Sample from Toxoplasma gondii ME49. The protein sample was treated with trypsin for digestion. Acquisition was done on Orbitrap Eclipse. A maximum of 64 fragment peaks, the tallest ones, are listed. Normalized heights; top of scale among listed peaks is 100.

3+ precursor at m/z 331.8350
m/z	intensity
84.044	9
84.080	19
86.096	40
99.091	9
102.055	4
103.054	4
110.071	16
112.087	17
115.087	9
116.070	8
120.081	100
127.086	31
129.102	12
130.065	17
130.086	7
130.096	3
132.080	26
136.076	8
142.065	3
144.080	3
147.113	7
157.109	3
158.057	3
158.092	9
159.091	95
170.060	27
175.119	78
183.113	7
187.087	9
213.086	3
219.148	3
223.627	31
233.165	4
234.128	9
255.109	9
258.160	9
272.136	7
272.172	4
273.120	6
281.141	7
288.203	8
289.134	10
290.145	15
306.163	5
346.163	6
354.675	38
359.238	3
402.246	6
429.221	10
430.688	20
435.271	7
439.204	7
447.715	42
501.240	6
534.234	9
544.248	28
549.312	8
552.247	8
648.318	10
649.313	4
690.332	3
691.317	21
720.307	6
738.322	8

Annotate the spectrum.
imm R-17 (112.087), imm F (120.081), y1-18 (157.109), y1-17 (158.092), imm W (159.091), y1 (175.119), y3^2+ (223.627), a2 (258.160), y2-18 (272.136), y2-17 (273.120), y4^2+ (281.141), y2 (290.145), y5-17^2+ (346.163), y5^2+ (354.675), y3-17 (429.221), y6-17^2+ (439.204), y6^2+ (447.715), int. FDRD (534.234), y4-17 (544.248), y5-18 (690.332), y5-17 (691.317)

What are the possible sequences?
VWFDRDR
Conf.: 0.99

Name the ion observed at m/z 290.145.
Peak m/z 290.145 -> y2: the last 2 residues (DR), charge 1+.

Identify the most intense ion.
It is imm F at m/z 120.081: the immonium ion of phenylalanine.